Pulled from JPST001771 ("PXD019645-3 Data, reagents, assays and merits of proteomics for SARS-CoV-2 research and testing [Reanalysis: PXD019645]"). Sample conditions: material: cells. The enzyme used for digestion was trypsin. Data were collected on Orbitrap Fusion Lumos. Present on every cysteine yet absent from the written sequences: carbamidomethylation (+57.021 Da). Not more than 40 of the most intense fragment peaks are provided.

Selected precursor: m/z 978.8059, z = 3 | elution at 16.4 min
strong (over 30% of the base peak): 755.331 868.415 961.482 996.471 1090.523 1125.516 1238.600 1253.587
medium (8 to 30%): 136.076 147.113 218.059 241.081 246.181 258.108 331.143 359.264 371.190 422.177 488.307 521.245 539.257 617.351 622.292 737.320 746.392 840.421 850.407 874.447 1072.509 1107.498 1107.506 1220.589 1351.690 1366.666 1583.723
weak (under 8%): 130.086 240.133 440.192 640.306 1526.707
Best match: GGHSTVTDLQELLGCLYESQEEELVK, very strong, 99%
PTMs: only the fixed ones
Monoisotopic mass: 2933.3964 Da
Precursor error: -0.2 ppm
Share of listed intensity explained: 96%
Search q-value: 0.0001
Observed mass: 2933.396 Da
Stretches of unproven order: G1-T5
Peak assignments: 147.113 [y1]; 246.181 [y2]; 359.264 [y3]; 488.307 [y4]; 617.351 [y5]; 746.392 [y6]; 874.447 [y7]; 961.482 [y8]; 1090.523 [y9]; 1253.587 [y10]; 1366.666 [y11]; 1526.707 [y12]; 1583.723 [y13]; 440.192 [b5]; 539.257 [b6]; 640.306 [b7]; 755.331 [b8]; 868.415 [b9]; 996.471 [b10]; 1125.516 [b11]; 1238.600 [b12]; 1351.690 [b13]; 130.086 [y1-NH3]; 1072.509 [y9-H2O]; 422.177 [b5-H2O]; 521.245 [b6-H2O]; 622.292 [b7-H2O]; 737.320 [b8-H2O]; 850.407 [b9-H2O]; 1107.506 [b11-H2O]; 1220.589 [b12-H2O]; 840.421 [a9]; 218.059 [int GC]; 258.108 [int QE]; 331.143 [int LGC]; 371.190 [int LQE]; 136.076 [imm Y]